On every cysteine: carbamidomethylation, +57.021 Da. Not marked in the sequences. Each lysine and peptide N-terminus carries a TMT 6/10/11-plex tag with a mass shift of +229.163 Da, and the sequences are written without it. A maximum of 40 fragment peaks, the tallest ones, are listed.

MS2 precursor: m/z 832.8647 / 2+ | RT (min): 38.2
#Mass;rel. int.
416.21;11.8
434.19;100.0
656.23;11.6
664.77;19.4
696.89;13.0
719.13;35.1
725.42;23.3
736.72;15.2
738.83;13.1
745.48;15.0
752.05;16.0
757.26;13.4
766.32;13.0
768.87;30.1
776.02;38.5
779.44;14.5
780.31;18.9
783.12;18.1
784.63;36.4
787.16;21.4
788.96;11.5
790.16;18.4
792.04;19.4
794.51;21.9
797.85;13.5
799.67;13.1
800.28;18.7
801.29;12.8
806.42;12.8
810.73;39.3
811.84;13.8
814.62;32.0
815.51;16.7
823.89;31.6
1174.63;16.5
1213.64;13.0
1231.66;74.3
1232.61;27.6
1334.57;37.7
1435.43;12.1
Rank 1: TCSSYCQDGTTR
Confidence: probable, 90%
Lower-ranked matches: none
PTMs: only the fixed ones
Chemical formula: C62[13C]4H106N19[15N]O26S2
Calculated monoisotopic mass: 1663.7133 Da
Bonds covered: 3 of 11
Species: Paratrimastix pyriformis
Order taken from the database: S3-D8, G9-R12
Assigned peaks: y4 434.19, b8 1231.66, y11 1334.57, p-H2O++ 823.89, b8 iso1 1232.61, y10 1174.63, b8-H2O 1213.64

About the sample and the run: Species of origin: Paratrimastix pyriformis. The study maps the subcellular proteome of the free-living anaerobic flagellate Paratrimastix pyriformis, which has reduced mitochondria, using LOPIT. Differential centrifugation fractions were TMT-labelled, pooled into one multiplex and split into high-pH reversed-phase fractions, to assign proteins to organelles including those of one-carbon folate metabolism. Conditions of this sample: material: cells; tmt channels: differential centrifugation subcellular fractions (LOPIT). Proteins were proteolysed with trypsin. The peptide ions were fragmented by CID; the mass spectrometer was Orbitrap Fusion. Expect fragment mass errors of up to 0.5 m/z.